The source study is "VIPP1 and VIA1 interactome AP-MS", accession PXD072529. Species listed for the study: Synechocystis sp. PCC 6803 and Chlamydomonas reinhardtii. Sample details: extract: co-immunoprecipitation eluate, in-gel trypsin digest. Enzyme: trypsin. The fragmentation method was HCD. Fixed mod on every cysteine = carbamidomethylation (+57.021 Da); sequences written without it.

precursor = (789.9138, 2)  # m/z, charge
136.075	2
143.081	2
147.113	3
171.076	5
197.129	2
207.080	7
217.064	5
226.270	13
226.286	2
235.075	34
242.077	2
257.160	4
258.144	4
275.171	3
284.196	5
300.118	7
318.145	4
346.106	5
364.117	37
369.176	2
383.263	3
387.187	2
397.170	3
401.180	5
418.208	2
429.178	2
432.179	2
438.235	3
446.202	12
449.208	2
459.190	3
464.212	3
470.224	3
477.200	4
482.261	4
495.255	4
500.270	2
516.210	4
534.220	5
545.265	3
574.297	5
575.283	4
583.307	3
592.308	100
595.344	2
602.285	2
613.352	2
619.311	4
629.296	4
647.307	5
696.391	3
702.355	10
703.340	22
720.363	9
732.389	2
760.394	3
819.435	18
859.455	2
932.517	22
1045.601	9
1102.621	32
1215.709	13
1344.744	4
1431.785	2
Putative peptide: M[Oxidation]SELGLLVQPGYQK
Match probability: 99%
Close rivals: nothing close
Mods: oxidation on M1
Chemical formula: C70H115N17O22S
Monoisotopic mass: 1577.8123 Da
Share of listed intensity explained: 86%
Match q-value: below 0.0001
Neutral mass: 1577.813 Da
Peaks accounted for: 136.075 = Imm-Y; 147.113 = y1+; 171.076 = b2-CH4SO+; 207.080 = a2+; 217.064 = b2-H2O+; 235.075 = b2+; 257.160 = y2-H2O+; 258.144 = y2-NH3+; 275.171 = y2+; 284.196 = int. LGL; 300.118 = b3-CH4SO+; 318.145 = int. PGY; 346.106 = b3-H2O+; 364.117 = b3+; 383.263 = int. GLLV; 387.187 = int. SELG; 438.235 = y3+; 446.202 = int. QPGY; 449.208 = a4+; 459.190 = b4-H2O+; 470.224 = b5-CH4SO+; 477.200 = b4+; 495.255 = y4+; 516.210 = b5-H2O+; 534.220 = b5+; 575.283 = y5-NH3+; 583.307 = b6-CH4SO+; 592.308 = y5+; 619.311 = a6+; 629.296 = b6-H2O+; 647.307 = b6+; 696.391 = b7-CH4SO+; 703.340 = y6-NH3+; 720.363 = y6+; 760.394 = b7+; 819.435 = y7+; 859.455 = b8+; 932.517 = y8+; 1045.601 = y9+; 1102.621 = y10+; 1215.709 = y11+; 1344.744 = y12+; 1431.785 = y13+